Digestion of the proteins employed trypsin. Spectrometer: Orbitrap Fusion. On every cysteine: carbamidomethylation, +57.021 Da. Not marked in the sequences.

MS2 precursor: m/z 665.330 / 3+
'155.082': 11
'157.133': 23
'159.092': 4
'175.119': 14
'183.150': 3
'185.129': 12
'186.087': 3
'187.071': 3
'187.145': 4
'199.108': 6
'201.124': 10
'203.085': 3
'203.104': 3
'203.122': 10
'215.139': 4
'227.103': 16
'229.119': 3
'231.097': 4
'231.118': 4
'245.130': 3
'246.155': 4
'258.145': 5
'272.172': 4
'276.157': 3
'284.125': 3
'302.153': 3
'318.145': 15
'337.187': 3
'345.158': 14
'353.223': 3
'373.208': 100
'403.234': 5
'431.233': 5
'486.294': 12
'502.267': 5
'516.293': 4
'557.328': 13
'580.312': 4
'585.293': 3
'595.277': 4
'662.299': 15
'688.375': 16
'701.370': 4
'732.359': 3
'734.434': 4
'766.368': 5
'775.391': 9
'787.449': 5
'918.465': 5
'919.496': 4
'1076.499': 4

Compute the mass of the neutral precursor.
1992.968 Da, calculated as (m/z − 1.00728) × 3.

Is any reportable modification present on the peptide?
None.

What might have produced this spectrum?
AICPGYIATEMVMAIPEK (secure, 99%)

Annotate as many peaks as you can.
y3 at 373.21; a2 at 157.13; int PE at 227.10; y6 at 688.38; b6 at 662.30; int PGY at 318.15; b3 at 345.16; y5 at 557.33; y4 at 486.29; b2 at 185.13; int PG at 155.08; int MV-CO at 203.12; b7 at 775.39; int PE-CO at 199.11; y7 at 787.45; y2-H2O at 258.15; y8 at 918.47; int PGYIA at 502.27; int PGYI at 431.23; int MV at 231.12; int TE at 231.10; b10 at 1076.50; y2 at 276.16; int MA at 203.09; int TE-CO at 203.10; int VMA at 302.15

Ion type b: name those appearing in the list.
b2, b3, b6, b7 and b10.

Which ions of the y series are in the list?
y2, y3, y4, y5, y6, y7 and y8.

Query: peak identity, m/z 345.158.
The identity of the m/z 345.158 peak is b3: the first 3 residues (AIC), charge 1+.

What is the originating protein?
Acetoacetyl-CoA reductase (phbB, Q5LXA9, Ruegeria pomeroyi), residues 174 to 191.